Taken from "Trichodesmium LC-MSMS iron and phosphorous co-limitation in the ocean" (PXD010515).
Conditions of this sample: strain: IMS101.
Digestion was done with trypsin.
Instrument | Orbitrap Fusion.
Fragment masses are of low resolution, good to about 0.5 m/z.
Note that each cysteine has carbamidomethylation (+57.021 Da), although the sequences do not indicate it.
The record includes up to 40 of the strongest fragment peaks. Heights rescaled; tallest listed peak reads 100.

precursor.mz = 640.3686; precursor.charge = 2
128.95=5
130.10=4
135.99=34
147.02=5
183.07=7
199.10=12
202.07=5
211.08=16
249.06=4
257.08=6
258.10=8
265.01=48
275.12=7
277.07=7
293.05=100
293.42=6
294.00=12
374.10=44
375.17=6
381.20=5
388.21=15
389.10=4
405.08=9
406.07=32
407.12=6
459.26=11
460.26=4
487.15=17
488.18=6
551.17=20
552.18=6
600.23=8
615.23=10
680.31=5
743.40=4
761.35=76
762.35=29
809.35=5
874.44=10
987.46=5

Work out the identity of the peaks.
147.02 y1, 275.12 y2, 388.21 y3, 551.17 y4, 761.35 y6, 381.20 y6++, 874.44 y7, 293.05 b2, 406.07 b3, 128.95 y1-H2O, 257.08 y2-H2O, 258.10 y2-NH3, 743.40 y6-H2O, 265.01 a2, 407.12 b3 13C, 552.18 y4 13C, 762.35 y6 13C

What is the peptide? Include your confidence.
YELIPIYIQK
Confidence: 99%

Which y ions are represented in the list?
y1, y2, y3, y4, y6 and y7.